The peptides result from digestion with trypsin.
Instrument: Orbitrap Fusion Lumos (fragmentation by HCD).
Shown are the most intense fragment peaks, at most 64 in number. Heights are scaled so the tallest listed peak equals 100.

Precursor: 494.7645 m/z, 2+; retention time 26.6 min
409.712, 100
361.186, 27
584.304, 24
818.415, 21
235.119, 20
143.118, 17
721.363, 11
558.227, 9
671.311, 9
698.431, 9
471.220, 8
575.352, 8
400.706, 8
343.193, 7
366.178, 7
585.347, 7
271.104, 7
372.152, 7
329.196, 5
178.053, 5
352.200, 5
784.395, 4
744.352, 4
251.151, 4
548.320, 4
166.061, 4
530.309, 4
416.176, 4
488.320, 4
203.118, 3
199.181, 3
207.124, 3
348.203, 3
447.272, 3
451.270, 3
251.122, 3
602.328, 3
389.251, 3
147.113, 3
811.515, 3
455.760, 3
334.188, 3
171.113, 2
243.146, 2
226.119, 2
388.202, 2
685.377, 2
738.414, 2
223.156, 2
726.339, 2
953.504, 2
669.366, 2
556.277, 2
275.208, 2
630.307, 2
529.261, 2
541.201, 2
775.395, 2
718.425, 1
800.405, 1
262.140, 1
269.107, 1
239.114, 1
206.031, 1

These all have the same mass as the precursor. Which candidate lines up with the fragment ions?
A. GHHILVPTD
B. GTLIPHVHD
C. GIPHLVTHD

Result: C, GIPHLVTHD. Matching the b and y ions to the spectrum gives 1 for A, 2 for B and 11 for C.

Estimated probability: 99%
Assigned peaks: a2+ = 143.118, b2+ = 171.113, b4++ = 203.118, int(PH-CO) = 207.124, int(HL-CO) = 223.156, int(PH) = 235.119, int(TH) = 239.114, int(HL) = 251.151, y2+ = 271.104, int(IPH) = 348.203, y6++ = 361.186, y3+ = 372.152, y7-H2O++ = 400.706, y7++ = 409.712, int(PHLV) = 447.272, int(HLVT) = 451.270, y4+ = 471.220, int(PHLVT) = 548.320, y5+ = 584.304, int(PHLVTH) = 685.377, b7+ = 718.425, y6+ = 721.363, y7-H2O+ = 800.405, y7+ = 818.415